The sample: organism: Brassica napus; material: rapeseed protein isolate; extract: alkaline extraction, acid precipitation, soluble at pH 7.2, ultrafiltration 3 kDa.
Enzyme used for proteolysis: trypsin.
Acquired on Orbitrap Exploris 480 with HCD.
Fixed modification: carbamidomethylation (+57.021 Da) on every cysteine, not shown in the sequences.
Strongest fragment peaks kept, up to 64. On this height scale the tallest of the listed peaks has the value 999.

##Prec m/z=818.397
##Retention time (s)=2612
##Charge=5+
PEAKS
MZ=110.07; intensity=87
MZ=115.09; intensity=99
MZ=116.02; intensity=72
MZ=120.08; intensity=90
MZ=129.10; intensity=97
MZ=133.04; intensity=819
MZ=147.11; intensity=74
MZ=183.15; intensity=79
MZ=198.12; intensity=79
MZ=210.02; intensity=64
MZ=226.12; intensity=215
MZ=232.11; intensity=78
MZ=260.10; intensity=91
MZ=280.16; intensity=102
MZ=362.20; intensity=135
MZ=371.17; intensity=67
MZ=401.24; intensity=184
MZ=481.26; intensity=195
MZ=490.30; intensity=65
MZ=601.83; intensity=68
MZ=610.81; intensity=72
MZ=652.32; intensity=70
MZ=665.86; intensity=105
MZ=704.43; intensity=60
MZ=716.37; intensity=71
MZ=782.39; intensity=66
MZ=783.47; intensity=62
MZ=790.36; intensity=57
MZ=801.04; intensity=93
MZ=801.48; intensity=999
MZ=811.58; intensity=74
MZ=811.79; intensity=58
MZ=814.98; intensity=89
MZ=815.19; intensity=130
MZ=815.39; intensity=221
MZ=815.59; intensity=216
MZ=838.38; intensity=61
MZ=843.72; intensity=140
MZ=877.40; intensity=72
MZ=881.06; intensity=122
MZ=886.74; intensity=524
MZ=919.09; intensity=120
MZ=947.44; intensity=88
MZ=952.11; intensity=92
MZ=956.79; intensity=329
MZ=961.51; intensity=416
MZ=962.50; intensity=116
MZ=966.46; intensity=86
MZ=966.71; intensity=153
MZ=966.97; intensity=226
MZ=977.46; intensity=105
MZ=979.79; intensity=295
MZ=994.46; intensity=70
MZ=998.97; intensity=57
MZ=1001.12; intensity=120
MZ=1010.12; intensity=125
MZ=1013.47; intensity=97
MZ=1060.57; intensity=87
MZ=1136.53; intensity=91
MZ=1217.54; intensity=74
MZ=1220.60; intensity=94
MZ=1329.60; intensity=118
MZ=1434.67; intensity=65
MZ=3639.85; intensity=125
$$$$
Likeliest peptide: SQGPQQRPPLLQQCCNELHQEEPLCVCPTLKGASK - 0.99
Chemical formula: C170H279N53O56S4
Bond coverage: 17 of 34
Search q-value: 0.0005
Observed mass: 4086.949 Da
Stretches of unproven order: S1-R7, P8-L11, C14-L18, Q20-E21, T29-L30, G32-S34
Fragment ions:
m/z 147.11: y1
m/z 362.20: y4
m/z 490.30: y5
m/z 704.43: y7
m/z 801.48: y8
m/z 401.24: y8++
m/z 961.51: y9
m/z 481.26: y9++
m/z 1060.57: y10
m/z 1220.60: y11
m/z 610.81: y11++
m/z 977.46: y17++
m/z 877.40: y22+++
m/z 782.39: b7
m/z 601.83: b11++
m/z 665.86: b12++
m/z 1136.53: b19++
m/z 843.72: b21+++
m/z 1329.60: b22++
m/z 886.74: b22+++
m/z 919.09: b23+++
m/z 1434.67: b24++
m/z 956.79: b24+++
m/z 1010.12: b25+++
m/z 129.10: y1-H2O
m/z 783.47: y8-H2O
m/z 814.98: prec-NH3^5
m/z 198.12: internal PQ-CO
m/z 226.12: internal PQ
m/z 232.11: internal CV-CO
m/z 260.10: internal CV
m/z 371.17: internal PLC
m/z 110.07: imm. H
m/z 133.04: imm. C(cam)
m/z 815.19: prec-NH3^5 isotope
m/z 815.39: prec-NH3^5 2nd isotope
m/z 815.59: prec-NH3^5 3rd isotope